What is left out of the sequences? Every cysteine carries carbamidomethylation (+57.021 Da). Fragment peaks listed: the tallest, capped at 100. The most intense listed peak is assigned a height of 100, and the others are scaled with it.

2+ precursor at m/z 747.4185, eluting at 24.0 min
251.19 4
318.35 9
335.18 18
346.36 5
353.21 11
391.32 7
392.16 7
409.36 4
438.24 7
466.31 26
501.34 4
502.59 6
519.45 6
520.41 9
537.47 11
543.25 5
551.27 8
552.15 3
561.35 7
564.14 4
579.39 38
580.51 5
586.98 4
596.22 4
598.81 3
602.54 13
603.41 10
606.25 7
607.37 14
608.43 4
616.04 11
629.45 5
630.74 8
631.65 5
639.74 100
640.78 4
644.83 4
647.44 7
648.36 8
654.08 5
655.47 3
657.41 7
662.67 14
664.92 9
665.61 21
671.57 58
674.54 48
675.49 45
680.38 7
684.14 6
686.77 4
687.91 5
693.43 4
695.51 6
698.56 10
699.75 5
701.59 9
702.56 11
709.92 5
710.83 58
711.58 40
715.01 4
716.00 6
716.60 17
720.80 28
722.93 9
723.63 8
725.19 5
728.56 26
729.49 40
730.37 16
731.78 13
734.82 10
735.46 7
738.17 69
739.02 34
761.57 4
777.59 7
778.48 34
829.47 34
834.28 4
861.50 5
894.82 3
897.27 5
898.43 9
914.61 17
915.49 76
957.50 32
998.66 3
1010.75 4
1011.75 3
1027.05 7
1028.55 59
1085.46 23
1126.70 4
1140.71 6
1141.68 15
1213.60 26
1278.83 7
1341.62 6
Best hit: SQHLLHLQQQQK(+6.02)
Conf.: 0.99
PTMs: a heavy SILAC label on K12
Elemental formula: C58[13C]6H106N22O19
Calculated mass: 1492.8206 Da
Precursor mass error: +1.2 ppm
Explained intensity: 52%
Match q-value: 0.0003
Taxon: Mus musculus
Fragment ions: y10++ (639.74) | y7 (915.49) | parent-H2O++ (738.17) | y8 (1028.55) | b11++ (671.57) | b5 (579.39) | y6 (778.48) | b7 (829.47) | b8 (957.50) | b4 (466.31) | b10 (1213.60) | b9 (1085.46) | y5 (665.61) | b3-H2O (335.18) | b6 (716.60) | y9 (1141.68) | b10++ (607.37) | b3 (353.21) | y4 (537.47) | y4-NH3 (520.41) | y7-NH3 (898.43) | y5-NH3 (648.36) | a5 (551.27) | b5-H2O (561.35) | y3-NH3 (392.16) | y5-H2O (647.44) | a4 (438.24) | y10 (1278.83) | y3-H2O (391.32) | b11 (1341.62) | b5 13C (580.51) | y3 (409.36)

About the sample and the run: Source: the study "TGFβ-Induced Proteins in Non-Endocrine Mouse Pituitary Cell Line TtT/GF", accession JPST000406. Biological source: Mus musculus. Recorded for this sample: strain: TtT/GF; material: cultured cells; silac mix: vehicle (light) and SB431542 TGFβ receptor I inhibitor (heavy); fraction: fraction 21. Enzyme: trypsin. Which instrument? LTQ Orbitrap. Fragment m/z values are accurate only to about 0.5.